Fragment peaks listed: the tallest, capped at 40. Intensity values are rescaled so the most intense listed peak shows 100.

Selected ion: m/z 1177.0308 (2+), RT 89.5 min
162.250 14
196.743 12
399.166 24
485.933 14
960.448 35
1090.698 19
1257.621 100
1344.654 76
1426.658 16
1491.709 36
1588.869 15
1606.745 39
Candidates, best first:
* SGFDGPWDFSPTVFTNEFFR (prob. 90%)
Formula: C112H145N25O32
Theoretical neutral mass: 2352.0487 Da
Intensity explained: 78%
Bond coverage: 5 of 19
Protein match: Peroxidase (ASPBRDRAFT_179180, A0A1L9UHG4)
Position in protein: 260-279
Species: Aspergillus brasiliensis
Order taken from the database: S1-W7, P11-V13, F14-R20
Peaks accounted for: 399.17: internal PWD; 960.45: y7; 1257.62: y10; 1344.65: y11; 1491.71: y12; 1606.75: y13

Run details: The sample originates from Aspergillus brasiliensis CBS 101740. The sample: strain: CBS 101740; material: conidia; treatment: pulsed light; dose: 1.24 J/cm2. Proteins were digested with trypsin. Note that the instrument was Q Exactive HF.